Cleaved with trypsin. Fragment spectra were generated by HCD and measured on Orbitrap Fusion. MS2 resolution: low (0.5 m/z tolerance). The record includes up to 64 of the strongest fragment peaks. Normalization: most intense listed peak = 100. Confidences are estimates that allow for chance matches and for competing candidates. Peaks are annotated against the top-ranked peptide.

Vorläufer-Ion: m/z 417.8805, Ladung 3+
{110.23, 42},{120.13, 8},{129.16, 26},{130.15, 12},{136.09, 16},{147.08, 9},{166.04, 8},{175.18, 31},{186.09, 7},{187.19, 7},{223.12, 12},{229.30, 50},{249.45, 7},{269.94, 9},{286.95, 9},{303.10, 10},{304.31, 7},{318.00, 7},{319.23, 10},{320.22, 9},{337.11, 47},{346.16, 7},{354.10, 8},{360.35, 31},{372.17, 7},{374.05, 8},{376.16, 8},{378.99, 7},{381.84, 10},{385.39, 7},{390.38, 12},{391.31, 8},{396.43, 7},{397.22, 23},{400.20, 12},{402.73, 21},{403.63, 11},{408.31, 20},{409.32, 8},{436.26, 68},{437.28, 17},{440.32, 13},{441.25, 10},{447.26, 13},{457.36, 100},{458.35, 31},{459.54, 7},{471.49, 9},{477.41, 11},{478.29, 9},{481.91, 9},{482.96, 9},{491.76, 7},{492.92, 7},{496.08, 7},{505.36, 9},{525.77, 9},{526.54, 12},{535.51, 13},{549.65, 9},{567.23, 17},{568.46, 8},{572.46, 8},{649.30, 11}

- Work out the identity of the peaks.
  y_1: 175.18
y_3: 360.35
y_4: 457.36
y_5: 572.46
y_5^2: 286.95
b_1: 166.04
b_2: 223.12
b_3: 337.11
b_4: 436.26
b_5: 567.23
y_4-17: 440.32
y_6^3 or y_4^2: 229.30
imm(H): 110.23
b_4 M+1: 437.28

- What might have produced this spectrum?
  (+27.99)-HGNVMLDPGKR
Assignment confidence: 0.85

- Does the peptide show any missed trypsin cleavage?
  Cleavage did not occur after K10; the total is 1.

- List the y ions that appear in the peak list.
  y1, y3, y4 and y5.

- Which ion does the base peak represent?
  m/z 457.36 is assigned as y_4, that is, the last 4 residues (PGKR), charge 1+.

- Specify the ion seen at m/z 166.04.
  mz=166.04; ion=b_1; description=the first residue (H), charge 1+